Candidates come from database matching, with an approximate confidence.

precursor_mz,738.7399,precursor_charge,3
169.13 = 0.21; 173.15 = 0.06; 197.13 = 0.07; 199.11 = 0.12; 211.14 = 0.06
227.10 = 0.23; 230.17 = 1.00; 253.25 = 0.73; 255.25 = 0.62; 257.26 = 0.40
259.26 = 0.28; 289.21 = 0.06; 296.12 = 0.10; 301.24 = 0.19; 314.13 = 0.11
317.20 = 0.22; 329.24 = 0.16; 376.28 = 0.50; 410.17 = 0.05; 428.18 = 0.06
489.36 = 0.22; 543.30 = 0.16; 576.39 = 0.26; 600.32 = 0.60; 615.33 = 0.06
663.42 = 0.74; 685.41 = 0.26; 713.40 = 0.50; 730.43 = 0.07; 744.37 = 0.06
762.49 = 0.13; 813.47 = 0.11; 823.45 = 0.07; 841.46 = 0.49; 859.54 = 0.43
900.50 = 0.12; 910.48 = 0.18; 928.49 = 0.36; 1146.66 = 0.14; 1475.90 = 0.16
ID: (tmt)-SPEGLQSPESNPVSSLK(tmt) (near certain)
Modifications: a TMT 6/10/11-plex tag on the N-terminus and a TMT 6/10/11-plex tag on K17
Elemental formula: C90[13C]8H162N22[15N]2O33
Monoisotopic mass: 2213.1945 Da
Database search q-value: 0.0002
From protein: DUF3700 domain-containing protein (KIW84_063299, A0A9D5A732)
Position in protein: 12-28
Protein's organism: Pisum sativum
Labelled peaks: 230.17 = tag ion | 663.42 = y4 | 600.32 = b4 | 376.28 = y1 | 713.40 = b5 | 841.46 = b6 | 859.54 = y6 | 928.49 = b7 | 576.39 = y3 | 685.41 = a5 | 227.10 = internal PE | 317.20 = b1 | 489.36 = y2 | 169.13 = internal PV-CO | 910.48 = b7-H2O | 543.30 = b3 | 762.49 = y5 | 900.50 = a7 | 199.11 = internal PE-CO | 314.13 = internal SPE | 813.47 = a6 | 296.12 = internal SPE-H2O | 197.13 = internal PV | 823.45 = b6-H2O | 289.21 = a1 | 428.18 = internal PESN

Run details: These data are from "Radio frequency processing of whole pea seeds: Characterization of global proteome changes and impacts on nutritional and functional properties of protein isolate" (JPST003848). Sampled organism(s): Lathyrus oleraceus subsp. oleraceus. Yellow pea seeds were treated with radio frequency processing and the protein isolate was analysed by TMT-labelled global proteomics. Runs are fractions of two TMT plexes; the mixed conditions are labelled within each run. Experimental condition: material: seed protein isolate. Proteins were proteolysed with trypsin. Acquisition was done on Q Exactive.